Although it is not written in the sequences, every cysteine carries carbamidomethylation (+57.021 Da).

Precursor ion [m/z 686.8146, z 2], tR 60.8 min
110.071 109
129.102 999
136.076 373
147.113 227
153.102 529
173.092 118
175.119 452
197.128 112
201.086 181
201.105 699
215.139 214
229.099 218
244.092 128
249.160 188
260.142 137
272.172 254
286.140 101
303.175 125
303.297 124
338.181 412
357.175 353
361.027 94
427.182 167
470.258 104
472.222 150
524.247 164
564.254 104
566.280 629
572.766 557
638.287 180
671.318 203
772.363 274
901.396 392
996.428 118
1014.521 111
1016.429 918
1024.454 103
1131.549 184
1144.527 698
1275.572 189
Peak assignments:
y1 +R	175.119
y2 +Y	338.181
y4 +GE	524.247
y5 +F	671.318
y6 +T	772.363
y7 +E	901.396
y8 +D	1016.429
y9 +K	1144.527
y9^2	572.766
y10 +M	1275.572
y10^2	638.287
b2 +PM	229.099
b4 +KD	472.222
y9-17^2	564.254
a2	201.105
int(MK)	260.142
Y immonium	136.076
Match: PMKDETFGEYR - 99%
Modifications: none
Formula: C60H89N15O20S
Calculated monoisotopic mass: 1371.6129 Da
Mass error: +1.3 ppm
Backbone bonds with an ion: 9 of 10
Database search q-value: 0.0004
Protein match: Neural cell adhesion molecule L1 (L1CAM, P32004)
Position in protein: 1167-1177
Organism: Homo sapiens
Measured neutral mass: 1371.615 Da
Residues whose order the peaks leave open: G8-E9

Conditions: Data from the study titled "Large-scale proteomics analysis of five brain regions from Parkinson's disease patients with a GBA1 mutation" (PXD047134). The sample was obtained from Homo sapiens. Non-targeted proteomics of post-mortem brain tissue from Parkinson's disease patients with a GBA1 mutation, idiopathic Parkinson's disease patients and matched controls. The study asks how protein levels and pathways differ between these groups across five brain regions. The sample: material: brain tissue; clinical group: idiopathic Parkinson's disease. Enzymatic digestion was performed using trypsin. Measured on Q Exactive HF (HCD).